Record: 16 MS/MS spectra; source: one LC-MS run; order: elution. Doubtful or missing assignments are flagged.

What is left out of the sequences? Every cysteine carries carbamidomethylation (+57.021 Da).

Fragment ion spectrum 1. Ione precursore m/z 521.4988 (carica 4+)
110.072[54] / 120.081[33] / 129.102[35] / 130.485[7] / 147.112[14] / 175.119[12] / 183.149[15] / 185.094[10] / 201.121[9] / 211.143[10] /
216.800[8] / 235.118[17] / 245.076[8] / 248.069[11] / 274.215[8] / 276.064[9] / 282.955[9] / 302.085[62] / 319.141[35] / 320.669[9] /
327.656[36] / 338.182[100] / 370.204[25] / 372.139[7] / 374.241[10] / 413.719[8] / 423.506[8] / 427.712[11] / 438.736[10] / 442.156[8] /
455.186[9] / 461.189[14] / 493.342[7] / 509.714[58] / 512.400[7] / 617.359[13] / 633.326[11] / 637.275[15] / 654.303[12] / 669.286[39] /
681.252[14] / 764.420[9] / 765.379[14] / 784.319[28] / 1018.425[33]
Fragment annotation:
y1 +R	175.119
y2 +Y	338.182
y5 +SED	669.286
y6 +D	784.319
y7 2+ +H	461.189
y8 +P	1018.425
y8 2+	509.714
b5	654.303
b5 2+	327.656
b7 2+ +IS	427.712
b5-NH3	637.275
b5-NH3 2+	319.141
PL-CO internal	183.149
SP internal	185.094
IS internal	201.121
PL internal	211.143
PH internal	235.118
ED internal	245.076
CD-CO internal	248.069
CD internal	276.064
PHDSED internal	681.252
immonium H	110.072
Peptide candidates:
- KLHCDISPLPHDSEDYR with an M+1 precursor	99%

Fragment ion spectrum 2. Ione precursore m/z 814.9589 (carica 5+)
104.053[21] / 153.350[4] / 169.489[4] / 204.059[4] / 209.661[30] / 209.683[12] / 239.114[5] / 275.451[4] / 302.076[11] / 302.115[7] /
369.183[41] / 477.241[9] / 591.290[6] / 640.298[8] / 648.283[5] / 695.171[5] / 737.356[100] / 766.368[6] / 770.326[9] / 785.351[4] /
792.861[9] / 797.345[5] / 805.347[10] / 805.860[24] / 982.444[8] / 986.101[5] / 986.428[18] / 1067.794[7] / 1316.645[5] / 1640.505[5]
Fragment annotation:
y4	477.241
y5 +Y	640.298
y6 +P	737.356
y6 2+	369.183
y9 +GGM	982.444
immonium M	104.053
Peptide candidates:
- NEM(+15.99)QGNHGVSYYPAHSLPVHQSYNGNGMGGMPYSQSR with an M+3 precursor	20%
- NEMQGNHGVSYYPAHSLPVHQSYNGNGM(+15.99)GGMPYSQSR with an M+3 precursor	15%
- NEM(+15.99)QGNHGVSYYPAHSLPVHQSYN(+0.98)GNGMGGMPYSQSR with an M+2 precursor	10%
- NEM(+15.99)QGNHGVSYYPAHSLPVHQSYNGN(+0.98)GMGGMPYSQSR with an M+2 precursor	10%
- other	45%

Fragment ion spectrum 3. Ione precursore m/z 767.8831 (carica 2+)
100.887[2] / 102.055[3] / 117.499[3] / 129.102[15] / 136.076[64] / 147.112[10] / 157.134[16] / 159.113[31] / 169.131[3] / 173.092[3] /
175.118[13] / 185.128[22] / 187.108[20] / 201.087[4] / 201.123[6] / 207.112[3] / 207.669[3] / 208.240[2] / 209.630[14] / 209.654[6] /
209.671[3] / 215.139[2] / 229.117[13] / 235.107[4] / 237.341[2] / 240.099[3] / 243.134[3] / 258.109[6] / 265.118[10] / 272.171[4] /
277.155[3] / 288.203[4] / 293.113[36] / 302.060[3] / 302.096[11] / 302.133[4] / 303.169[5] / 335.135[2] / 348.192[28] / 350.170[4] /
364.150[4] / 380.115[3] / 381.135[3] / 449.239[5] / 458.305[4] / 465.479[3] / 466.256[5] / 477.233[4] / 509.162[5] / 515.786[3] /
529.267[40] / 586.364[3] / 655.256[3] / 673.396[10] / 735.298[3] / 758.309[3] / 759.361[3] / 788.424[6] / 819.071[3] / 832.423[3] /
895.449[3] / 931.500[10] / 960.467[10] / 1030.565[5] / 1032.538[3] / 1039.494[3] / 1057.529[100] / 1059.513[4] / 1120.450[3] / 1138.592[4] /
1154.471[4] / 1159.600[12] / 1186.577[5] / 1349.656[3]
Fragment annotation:
y1 +R	175.118
y2 +L	288.203
y4 +GI	458.305
y6 +GA	586.364
y7 +S	673.396
y8 +D	788.424
y10 +GD	960.467
y11 +P	1057.529
y11 2+	529.267
y12 +E	1186.577
b2 +AL	185.128
b3 +Y	348.192
b4 +E	477.233
a2	157.134
a4	449.239
YE-CO internal	265.118
LY internal	277.155
YE internal	293.113
immonium E	102.055
immonium Y	136.076
Peptide candidates:
- ALYEPGDDSGAGILR with an M+1 precursor	99%

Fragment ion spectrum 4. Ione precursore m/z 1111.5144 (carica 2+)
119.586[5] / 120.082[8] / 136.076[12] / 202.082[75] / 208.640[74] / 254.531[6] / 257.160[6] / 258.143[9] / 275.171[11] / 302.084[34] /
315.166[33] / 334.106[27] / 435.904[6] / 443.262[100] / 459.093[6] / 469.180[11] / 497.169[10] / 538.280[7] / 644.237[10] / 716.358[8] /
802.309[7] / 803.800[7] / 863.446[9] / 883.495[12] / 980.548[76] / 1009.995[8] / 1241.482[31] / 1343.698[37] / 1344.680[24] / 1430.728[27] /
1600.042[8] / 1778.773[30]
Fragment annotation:
y2 +QK	275.171
y4 +PA	443.262
y8	883.495
y9 +P	980.548
y12 +PEH	1343.698
y13 +S	1430.728
y17 2+	1009.995
b3 +SDM	334.106
b4 +Y	497.169
b5 +F	644.237
b10	1241.482
b15	1778.773
y2-H2O	257.160
y2-NH3	258.143
immonium F	120.082
immonium Y	136.076
Peptide candidates:
- SDMYFFSPEHPPLTEPAQK with an M+1 precursor	99%

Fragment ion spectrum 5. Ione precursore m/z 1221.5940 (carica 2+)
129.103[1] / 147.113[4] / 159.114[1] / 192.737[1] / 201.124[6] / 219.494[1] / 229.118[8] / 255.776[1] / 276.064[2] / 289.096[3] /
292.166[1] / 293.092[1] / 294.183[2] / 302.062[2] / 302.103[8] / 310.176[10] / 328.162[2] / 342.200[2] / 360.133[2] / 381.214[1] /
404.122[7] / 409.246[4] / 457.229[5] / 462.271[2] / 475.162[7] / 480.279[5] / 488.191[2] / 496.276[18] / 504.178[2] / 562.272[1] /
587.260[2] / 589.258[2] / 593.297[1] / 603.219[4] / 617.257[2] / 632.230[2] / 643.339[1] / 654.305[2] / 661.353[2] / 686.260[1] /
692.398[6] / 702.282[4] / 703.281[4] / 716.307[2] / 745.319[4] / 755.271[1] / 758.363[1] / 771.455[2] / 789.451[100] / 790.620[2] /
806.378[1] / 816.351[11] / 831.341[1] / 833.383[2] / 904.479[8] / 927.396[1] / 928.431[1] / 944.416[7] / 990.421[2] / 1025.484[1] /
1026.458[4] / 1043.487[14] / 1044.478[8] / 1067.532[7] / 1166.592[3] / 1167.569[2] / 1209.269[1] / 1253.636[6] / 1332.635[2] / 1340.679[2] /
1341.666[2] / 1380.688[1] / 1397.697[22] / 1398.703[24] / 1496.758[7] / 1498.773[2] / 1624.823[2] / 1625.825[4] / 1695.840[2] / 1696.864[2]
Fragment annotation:
y1 +K	147.113
y2 +Y	310.176
y3 +V	409.246
y4 +S	496.276
y6 +PV	692.398
y7 +P	789.451
y8 +D	904.479
y9 +Y	1067.532
y11 +SV	1253.636
y12 +S	1340.679
y13 +G	1397.697
y14 +V	1496.758
y15 +Q	1624.823
y16 +A	1695.840
b2 +DL	229.118
b3 +I	342.200
b4 +D	457.229
b5 +C	617.257
b6 +Q	745.319
b7 +A	816.351
b8 +Q	944.416
b9 +V	1043.487
y1-H2O	129.103
y2-H2O	292.166
y13-NH3	1380.688
b8-NH3	927.396
b9-H2O	1025.484
b9-NH3	1026.458
a2	201.124
DC internal	276.064
CQ internal	289.096
PPV internal	294.183
QAQ internal	328.162
CQA internal	360.133
PPVS internal	381.214
DCQ internal	404.122
DCQA internal	475.162
PPVSV internal	480.279
CQAQ internal	488.191
y13 iso1	1398.703
y15 iso1	1625.825
Peptide candidates:
- DLIDCQAQVGSSVYDPPVSVYK with an M+2 precursor	99%

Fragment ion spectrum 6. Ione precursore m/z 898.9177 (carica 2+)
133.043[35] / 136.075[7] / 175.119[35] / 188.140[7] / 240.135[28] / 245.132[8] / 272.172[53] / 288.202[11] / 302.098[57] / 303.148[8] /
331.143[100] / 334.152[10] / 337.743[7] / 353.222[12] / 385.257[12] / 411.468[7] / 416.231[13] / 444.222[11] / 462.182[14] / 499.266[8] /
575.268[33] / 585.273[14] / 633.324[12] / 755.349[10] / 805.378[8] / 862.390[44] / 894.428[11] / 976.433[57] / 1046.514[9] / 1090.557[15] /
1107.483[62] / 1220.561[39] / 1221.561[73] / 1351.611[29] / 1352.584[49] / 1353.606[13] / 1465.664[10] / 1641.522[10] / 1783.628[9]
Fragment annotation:
y1 +R	175.119
y2 +L	288.202
y5 +ESE	633.324
y7 +GD	805.378
y8 +G	862.390
y9 +N	976.433
y10 +M	1107.483
y11 +L	1220.561
y12 +M	1351.611
b3 +IGC	331.143
b4 +L	444.222
b5 +M	575.268
a3	303.148
a4	416.231
LM internal	245.132
GDE internal	302.098
GCLM internal	462.182
immonium C(cam)	133.043
y11 iso1	1221.561
Peptide candidates:
- IGCLMLMNGGDESELR with an M+2 precursor	99%

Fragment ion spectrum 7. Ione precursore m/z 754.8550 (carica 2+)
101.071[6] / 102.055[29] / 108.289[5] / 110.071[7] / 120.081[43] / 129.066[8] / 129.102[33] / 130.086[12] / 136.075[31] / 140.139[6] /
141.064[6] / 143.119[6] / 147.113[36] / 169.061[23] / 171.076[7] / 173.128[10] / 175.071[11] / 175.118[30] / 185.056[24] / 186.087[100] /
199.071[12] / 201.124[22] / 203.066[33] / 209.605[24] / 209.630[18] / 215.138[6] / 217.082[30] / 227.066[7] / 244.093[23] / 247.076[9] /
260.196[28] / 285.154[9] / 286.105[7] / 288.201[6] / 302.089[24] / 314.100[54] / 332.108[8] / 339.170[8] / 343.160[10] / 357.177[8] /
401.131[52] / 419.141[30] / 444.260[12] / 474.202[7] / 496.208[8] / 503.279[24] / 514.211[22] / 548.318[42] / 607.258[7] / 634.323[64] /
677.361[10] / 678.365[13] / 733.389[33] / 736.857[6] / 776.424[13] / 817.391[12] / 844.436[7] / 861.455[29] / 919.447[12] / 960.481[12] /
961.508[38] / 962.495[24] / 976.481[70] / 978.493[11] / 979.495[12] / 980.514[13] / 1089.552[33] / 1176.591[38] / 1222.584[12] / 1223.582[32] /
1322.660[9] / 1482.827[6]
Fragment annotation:
y1 +K	147.113
y2 +I	260.196
y4 +NE	503.279
y5 +M	634.323
y6 +V	733.389
y7 +Q	861.455
y8 +D	976.481
y9 +L	1089.552
y10 +S	1176.591
b2 +DS	203.066
b3 +E	332.108
b4 +S	419.141
y1-H2O	129.102
y1-NH3	130.086
b2-H2O	185.056
b3-H2O	314.100
b4-H2O	401.131
b5-H2O	514.211
a2	175.071
SL-CO internal	173.128
SE-H2O internal	199.071
SL internal	201.124
SE internal	217.082
DQ internal	244.093
DQV internal	343.160
LDQ internal	357.177
DQVM internal	474.202
immonium Q	101.071
immonium E	102.055
Peptide candidates:
- DSESLDQVMNEIK with an M+1 precursor	99%

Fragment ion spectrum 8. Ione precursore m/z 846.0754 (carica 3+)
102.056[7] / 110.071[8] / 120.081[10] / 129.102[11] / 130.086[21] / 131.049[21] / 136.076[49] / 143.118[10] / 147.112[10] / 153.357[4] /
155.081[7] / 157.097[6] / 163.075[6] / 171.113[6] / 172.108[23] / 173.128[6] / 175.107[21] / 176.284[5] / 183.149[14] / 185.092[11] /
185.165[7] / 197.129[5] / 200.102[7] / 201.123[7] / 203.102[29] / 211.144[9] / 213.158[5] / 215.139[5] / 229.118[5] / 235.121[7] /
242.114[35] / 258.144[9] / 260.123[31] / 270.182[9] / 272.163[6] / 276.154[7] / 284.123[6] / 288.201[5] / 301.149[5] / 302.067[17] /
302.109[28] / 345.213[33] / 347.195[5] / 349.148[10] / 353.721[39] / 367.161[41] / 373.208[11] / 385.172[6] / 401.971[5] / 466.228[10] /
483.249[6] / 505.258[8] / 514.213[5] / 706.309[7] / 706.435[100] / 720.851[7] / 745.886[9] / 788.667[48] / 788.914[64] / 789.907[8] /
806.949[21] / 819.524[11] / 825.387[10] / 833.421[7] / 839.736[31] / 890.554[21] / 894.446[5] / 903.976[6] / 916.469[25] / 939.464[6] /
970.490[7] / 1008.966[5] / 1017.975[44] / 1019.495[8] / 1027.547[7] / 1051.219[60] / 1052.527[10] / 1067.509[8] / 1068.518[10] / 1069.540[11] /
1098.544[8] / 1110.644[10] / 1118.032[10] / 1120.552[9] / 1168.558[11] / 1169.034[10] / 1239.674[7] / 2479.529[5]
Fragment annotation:
y1 +K	147.112
y2 +E	276.154
y3 +A	347.195
y5 +SA	505.258
y8 +SLQ	833.421
y9 +H	970.490
y10 +Q	1098.544
y18 2+	1017.975
y19 2+ +V	1067.509
y20 2+ +T	1118.032
y21 2+ +T	1168.558
b2 +QA	200.102
b3 +T	301.149
y1-H2O	129.102
y1-NH3	130.086
y2-H2O	258.144
y13-NH3 2+	720.851
y16-NH3 2+	894.446
y18-H2O 2+	1008.966
b3-NH3	284.123
b4-NH3	385.172
b5-H2O	483.249
a2	172.108
parent-H2O 3+	839.736
ATTV internal	373.208
immonium E	102.056
immonium H	110.071
immonium F	120.081
Peptide candidates:
- QATTVDDLSFEVMQHSLQSAAEK with an M+1 precursor	99%

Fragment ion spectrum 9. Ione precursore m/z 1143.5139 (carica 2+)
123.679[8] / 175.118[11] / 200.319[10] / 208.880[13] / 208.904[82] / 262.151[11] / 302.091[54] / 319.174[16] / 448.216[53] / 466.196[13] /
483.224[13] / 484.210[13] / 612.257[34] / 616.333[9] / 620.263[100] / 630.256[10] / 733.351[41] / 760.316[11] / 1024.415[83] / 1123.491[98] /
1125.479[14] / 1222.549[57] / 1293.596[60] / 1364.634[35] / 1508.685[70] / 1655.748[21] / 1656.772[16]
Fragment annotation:
y1 +R	175.118
y2 +S	262.151
y3 +G	319.174
y4 +E	448.216
y6 +GD	620.263
y7 +I	733.351
y9 +CM	1024.415
y10 +V	1123.491
y11 +V	1222.549
y12 +A	1293.596
y13 +A	1364.634
y15 +GS	1508.685
y16 +F	1655.748
b5-H2O	483.224
b5-NH3	484.210
b6-H2O	612.257
b7-NH3	760.316
Peptide candidates:
- ESLGNEFGSAAVVCMIGDEGSR with an M+1 precursor	99%

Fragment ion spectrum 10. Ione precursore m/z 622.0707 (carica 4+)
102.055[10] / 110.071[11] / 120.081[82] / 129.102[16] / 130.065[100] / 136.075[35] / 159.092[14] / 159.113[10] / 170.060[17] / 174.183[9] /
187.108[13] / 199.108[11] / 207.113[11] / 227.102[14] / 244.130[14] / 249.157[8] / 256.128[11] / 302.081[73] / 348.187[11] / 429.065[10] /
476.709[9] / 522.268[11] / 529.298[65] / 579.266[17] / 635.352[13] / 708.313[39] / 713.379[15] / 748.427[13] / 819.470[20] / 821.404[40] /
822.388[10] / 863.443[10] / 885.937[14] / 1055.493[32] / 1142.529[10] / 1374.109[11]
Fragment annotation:
y4	522.268
y5 +L	635.352
y6 +L	748.427
y7 +A	819.470
y15 2+	885.937
b2 +KD	244.130
b5 +TAL	529.298
b7 +PS	713.379
b2-NH3	227.102
b7-H2O 2+	348.187
immonium E	102.055
immonium H	110.071
immonium F	120.081
immonium W	159.092
Peptide candidates:
- KDTALPSPEWSSDHIALLAEFR with an M+2 precursor	90%

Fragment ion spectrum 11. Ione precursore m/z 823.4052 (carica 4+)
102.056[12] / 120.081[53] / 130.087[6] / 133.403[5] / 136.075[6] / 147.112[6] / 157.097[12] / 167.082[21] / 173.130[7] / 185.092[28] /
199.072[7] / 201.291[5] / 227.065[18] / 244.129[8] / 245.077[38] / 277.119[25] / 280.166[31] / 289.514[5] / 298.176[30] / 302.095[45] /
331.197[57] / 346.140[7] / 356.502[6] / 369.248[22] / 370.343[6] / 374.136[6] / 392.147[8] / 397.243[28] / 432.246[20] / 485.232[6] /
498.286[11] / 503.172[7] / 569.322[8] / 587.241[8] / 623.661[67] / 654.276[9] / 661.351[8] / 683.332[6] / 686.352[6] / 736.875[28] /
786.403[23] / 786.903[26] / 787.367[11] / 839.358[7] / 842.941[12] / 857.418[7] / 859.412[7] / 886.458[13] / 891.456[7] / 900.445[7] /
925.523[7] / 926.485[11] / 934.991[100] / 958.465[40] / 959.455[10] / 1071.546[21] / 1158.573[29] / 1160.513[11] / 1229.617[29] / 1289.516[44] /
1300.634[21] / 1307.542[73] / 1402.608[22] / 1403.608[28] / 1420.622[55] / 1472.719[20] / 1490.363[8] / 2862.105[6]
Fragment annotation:
y1 +K	147.112
y3 +PS	331.197
y4 +T	432.246
y8	857.418
y9 +T	958.465
y10 +L	1071.546
y11 +S	1158.573
y12 +A	1229.617
y13 +A	1300.634
y14 2+ +A	686.352
y15 +T	1472.719
y15 2+	736.875
y16 2+ +V	786.403
y17 2+ +L	842.941
y18 2+ +S	886.458
y19 2+ +P	934.991
y19 3+	623.661
y20 3+ +L	661.351
b2 +ED	245.077
b3 +F	392.147
b11	1307.542
b11 2+	654.276
b12 +L	1420.622
b15 2+ +PSL	859.412
b17 2+ +VT	959.455
y1-NH3	130.087
y3-H2O 2+	157.097
y19-NH3 2+	926.485
b2-H2O	227.065
b3-H2O	374.136
b4-H2O	503.172
b11-H2O	1289.516
b12-H2O	1402.608
b12-NH3	1403.608
a1	102.056
PS-H2O internal	167.082
PS internal	185.092
TAA internal	244.129
FE internal	277.119
LPS-H2O internal	280.166
LPS internal	298.176
PSLV internal	397.243
immonium F	120.081
y16 2+ iso1	786.903
Peptide candidates:
- EDFESIREDGELPSLVTAAASLTSSNHTPSK with an M+2 precursor	99%

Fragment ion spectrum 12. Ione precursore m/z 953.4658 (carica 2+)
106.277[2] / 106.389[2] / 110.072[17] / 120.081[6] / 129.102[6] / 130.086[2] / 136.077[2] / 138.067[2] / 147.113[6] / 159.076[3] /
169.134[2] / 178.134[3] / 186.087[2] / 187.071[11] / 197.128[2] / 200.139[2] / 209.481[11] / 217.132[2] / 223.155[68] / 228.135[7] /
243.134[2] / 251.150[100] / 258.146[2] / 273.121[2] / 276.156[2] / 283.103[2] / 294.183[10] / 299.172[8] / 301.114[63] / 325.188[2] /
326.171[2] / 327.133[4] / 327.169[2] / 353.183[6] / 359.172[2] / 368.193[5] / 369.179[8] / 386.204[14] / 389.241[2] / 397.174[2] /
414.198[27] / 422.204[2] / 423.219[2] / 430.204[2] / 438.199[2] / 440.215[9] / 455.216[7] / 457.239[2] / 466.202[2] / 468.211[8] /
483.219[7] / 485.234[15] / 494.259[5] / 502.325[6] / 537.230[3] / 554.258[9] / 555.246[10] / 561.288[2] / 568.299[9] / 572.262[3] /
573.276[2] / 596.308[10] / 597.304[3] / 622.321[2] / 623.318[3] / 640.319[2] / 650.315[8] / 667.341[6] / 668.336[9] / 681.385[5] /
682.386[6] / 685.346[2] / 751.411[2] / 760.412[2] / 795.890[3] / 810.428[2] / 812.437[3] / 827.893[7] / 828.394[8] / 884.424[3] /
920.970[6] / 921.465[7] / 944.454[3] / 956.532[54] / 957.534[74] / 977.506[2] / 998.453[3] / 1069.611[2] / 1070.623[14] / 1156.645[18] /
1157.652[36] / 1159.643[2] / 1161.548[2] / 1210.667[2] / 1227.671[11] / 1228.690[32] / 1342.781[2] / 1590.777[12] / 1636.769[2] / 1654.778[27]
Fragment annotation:
y1 +K	147.113
y2 +F	294.183
y3 +E	423.219
y4 +A	494.259
y8	998.453
y14	1654.778
y14 2+	827.893
y15 2+ +L	884.424
b2 +HL	251.150
y1-H2O	129.102
y1-NH3	130.086
y14-CH4SO	1590.777
y14-H2O	1636.769
y14-CH4SO 2+	795.890
a2	223.155
parent-CH4SO 2+	920.970
parent-NH3 2+	944.454
ANI internal	299.172
PFN internal	359.172
ANID internal	414.198
immonium H	110.072
immonium F	120.081
y14 2+ iso1	828.394
parent-CH4SO 2+ iso1	921.465
Peptide candidates:
- HLPFNANIDM(+15.99)LEAEFK with an M+1 precursor	65%
- other	35%

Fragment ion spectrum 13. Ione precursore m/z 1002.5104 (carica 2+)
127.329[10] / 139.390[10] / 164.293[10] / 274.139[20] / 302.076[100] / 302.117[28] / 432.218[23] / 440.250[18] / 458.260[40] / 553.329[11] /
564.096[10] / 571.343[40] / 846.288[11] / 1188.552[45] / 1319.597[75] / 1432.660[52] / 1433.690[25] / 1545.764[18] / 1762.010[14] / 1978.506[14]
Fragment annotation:
y4	432.218
y11	1188.552
y12 +M	1319.597
y13 +L	1432.660
y14 +I	1545.764
b3 +TTA	274.139
b5 +IA	458.260
b6 +I	571.343
b5-H2O	440.250
b6-H2O	553.329
Peptide candidates:
- TTAIAILMNDEGEIVAADR with an M+1 precursor	90%

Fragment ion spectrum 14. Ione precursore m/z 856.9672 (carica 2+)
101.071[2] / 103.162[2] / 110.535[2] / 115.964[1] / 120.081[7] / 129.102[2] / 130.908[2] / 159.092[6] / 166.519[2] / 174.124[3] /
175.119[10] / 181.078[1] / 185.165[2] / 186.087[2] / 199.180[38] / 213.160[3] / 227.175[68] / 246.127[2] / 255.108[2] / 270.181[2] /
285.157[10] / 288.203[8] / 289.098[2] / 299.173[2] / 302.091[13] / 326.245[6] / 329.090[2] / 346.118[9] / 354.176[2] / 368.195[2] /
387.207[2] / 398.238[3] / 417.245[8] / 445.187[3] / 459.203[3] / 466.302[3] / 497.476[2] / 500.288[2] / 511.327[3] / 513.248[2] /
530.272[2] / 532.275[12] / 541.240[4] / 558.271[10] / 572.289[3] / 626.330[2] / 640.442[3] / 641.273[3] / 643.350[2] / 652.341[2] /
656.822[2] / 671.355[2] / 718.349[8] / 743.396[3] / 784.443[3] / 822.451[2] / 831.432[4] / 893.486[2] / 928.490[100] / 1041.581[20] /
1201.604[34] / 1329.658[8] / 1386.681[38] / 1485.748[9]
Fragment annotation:
y1 +R	175.119
y2 +L	288.203
y3 +E	417.245
y4 +D	532.275
y5 +W	718.349
y6 +L	831.432
y7 +P	928.490
y8 +L	1041.581
y9 +C	1201.604
y10 +Q	1329.658
y11 +G	1386.681
y12 +V	1485.748
b2 +LL	227.175
b3 +V	326.245
b5 +GQ	511.327
b6 +C	671.355
b7 +L	784.443
y10-NH3 2+	656.822
a2	199.180
LV-CO internal	185.165
GQ internal	186.087
LV internal	213.160
LVG internal	270.181
VGQ internal	285.157
QC internal	289.098
GQC internal	346.118
LVGQ internal	398.238
VGQC internal	445.187
GQCL internal	459.203
immonium Q	101.071
immonium W	159.092
Peptide candidates:
- LLVGQCLPLWDELR with an M+1 precursor	99%

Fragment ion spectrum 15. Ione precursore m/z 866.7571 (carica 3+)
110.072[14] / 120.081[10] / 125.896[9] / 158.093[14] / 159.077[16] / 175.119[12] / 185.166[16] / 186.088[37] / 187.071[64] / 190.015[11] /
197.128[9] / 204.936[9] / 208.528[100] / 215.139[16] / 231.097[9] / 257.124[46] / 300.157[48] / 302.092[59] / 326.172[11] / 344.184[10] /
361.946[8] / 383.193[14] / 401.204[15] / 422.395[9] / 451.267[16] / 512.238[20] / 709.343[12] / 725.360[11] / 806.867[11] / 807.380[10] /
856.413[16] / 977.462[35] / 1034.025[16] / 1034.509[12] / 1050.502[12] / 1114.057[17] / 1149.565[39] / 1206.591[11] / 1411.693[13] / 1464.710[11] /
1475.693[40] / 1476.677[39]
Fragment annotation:
y1 +R	175.119
y7	709.343
y8 +F	856.413
y13	1475.693
y14 2+ +H	806.867
y17 2+ +IDI	977.462
y18 2+ +I	1034.025
b2 +DA	187.071
b3 +L	300.157
b4 +T	401.204
y1-NH3	158.093
y13-CH4SO	1411.693
b4-H2O	383.193
b5-H2O	512.238
b13-H2O	1476.677
a2	159.077
LT-H2O internal	197.128
LT internal	215.139
TE internal	231.097
immonium H	110.072
immonium F	120.081
Peptide candidates:
- DALTEIIDIHPEM(+15.99)FVFSSTTGTR with an M+2 precursor	90%

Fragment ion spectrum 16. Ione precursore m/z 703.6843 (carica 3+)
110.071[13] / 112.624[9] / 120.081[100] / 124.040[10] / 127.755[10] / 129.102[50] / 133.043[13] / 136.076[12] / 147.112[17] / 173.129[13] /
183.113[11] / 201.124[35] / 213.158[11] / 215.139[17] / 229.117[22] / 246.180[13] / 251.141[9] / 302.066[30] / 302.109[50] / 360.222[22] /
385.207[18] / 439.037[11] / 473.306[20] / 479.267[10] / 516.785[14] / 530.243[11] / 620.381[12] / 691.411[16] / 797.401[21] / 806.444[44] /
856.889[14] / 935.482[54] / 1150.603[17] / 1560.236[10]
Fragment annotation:
y1 +K	147.112
y2 +V	246.180
y3 +N	360.222
y4 +L	473.306
y5 +F	620.381
y6 +A	691.411
y7 +D	806.444
y8 +E	935.482
b2 +VE	229.117
b7	797.401
y1-H2O	129.102
a2	201.124
TL internal	215.139
immonium F	120.081
immonium C(cam)	133.043
Peptide candidates:
- VEKDDPLCTLEDAFLNVK with an M+3 precursor	99%

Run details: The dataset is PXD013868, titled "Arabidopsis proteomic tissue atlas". In terms of species, the sample is from Arabidopsis thaliana. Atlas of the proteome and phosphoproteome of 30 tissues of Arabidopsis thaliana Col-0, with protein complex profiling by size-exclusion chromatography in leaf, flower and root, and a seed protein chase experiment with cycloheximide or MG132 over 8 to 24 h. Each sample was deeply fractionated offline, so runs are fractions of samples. Experimental condition: strain: Columbia-0; genotype: wild type. The digesting enzyme was trypsin. Instrument: Q Exactive HF (fragmentation by HCD).